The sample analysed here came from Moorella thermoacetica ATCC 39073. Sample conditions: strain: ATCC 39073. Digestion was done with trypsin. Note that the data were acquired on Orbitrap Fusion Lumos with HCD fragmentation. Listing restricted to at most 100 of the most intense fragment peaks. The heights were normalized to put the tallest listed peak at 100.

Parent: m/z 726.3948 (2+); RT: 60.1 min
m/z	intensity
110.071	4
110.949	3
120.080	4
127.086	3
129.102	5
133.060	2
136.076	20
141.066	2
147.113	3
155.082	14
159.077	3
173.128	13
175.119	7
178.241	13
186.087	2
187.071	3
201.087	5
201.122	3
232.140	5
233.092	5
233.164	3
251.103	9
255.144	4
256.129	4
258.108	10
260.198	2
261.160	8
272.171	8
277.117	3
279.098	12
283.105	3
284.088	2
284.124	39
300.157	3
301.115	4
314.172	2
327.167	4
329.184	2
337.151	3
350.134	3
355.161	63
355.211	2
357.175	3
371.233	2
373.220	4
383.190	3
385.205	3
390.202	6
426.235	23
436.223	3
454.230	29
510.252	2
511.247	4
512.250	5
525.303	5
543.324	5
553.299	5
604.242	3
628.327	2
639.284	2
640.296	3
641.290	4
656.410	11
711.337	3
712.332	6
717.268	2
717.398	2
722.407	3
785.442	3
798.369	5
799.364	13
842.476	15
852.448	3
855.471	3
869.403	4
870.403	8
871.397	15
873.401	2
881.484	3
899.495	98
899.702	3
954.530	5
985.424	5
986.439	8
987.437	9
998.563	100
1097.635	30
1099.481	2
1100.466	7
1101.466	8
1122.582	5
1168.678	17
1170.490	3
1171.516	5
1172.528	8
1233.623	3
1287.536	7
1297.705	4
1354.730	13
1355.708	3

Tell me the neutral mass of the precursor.
It is 1450.775 Da, since (m/z − 1.00728) × 2 gives that value.

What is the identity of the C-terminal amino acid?
Arginine (R)

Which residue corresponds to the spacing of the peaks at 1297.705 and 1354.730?
The gap is 57.025, which matches glycine (G), residue mass 57.021.

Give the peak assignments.
175.119: y1 +R, 272.171: y2 +P, 373.220: y3 +T, 543.324: y5 +GL, 656.410: y6 +L, 842.476: y8 +GE, 899.495: y9 +G, 998.563: y10 +V, 1097.635: y11 +V, 1168.678: y12 +A, 1297.705: y13 +E, 1354.730: y14 +G, 155.082: b2 +PG, 284.124: b3 +E, 355.161: b4 +A, 454.230: b5 +V, 553.299: b6 +V, 255.144: y2-NH3, 355.211: y3-H2O, 881.484: y9-H2O, 337.151: b4-H2O, 436.223: b5-H2O, 127.086: a2, 256.129: a3, 327.167: a4, 426.235: a5, 525.303: a6, 717.398: precursor-H2O(2+), 159.077: int. GE-CO, 187.071: int. GE, 201.087: int. EA, 258.108: int. GEA, 300.157: int. EAV, 357.175: int. GEAV

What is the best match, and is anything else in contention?
PGEAVVGGELGLTPR (99%)

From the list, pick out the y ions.
y1, y2, y3, y5, y6, y8, y9, y10, y11, y12, y13 and y14.

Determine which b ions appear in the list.
b2, b3, b4, b5 and b6.